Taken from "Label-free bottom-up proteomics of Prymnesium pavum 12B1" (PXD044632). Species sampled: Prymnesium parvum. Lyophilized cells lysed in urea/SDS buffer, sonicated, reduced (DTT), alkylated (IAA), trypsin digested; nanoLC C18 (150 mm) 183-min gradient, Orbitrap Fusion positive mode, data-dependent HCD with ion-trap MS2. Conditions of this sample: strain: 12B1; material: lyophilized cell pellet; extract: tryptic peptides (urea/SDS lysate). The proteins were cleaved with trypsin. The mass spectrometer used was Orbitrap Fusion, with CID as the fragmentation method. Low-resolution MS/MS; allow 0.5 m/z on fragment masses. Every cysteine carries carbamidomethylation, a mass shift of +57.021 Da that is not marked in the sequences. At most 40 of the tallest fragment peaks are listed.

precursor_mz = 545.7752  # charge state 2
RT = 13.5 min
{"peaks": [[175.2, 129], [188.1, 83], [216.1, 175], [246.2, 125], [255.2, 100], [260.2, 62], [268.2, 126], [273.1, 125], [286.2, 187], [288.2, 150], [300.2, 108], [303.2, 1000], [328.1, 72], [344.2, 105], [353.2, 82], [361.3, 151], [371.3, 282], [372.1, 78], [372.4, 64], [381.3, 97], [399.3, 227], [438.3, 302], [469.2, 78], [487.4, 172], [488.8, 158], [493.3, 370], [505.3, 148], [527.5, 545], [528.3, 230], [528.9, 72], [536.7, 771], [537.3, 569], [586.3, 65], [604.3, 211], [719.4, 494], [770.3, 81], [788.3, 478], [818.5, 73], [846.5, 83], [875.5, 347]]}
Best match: NTGVDVSDKR (0.99)
PTMs: none; Calculated monoisotopic mass: 1089.5415 Da; Precursor mass error: -5.1 ppm; Explained intensity: 60%; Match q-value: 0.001; Source protein: Elongation factor G, mitochondrial (AB1Y20_018952, A0AB34JSS2); Residues: 31-40; Termini: one end was not made by the enzyme; Stretches of unproven order: S7-D8
Marked peaks: y1 at 175.2, y2 at 303.2, y4 at 505.3, y5 at 604.3, y6 at 719.4, y7 at 818.5, y8 at 875.5, y8^2+ at 438.3, y9^2+ at 488.8, b2 at 216.1, b3 at 273.1, b6 at 586.3, b8 at 788.3, y2-NH3 at 286.2, b3-H2O at 255.2, b5-H2O at 469.2, b8-H2O at 770.3, a2 at 188.1, a4 at 344.2, b5 or y4-H2O at 487.4, precursor-H2O^2+ at 536.7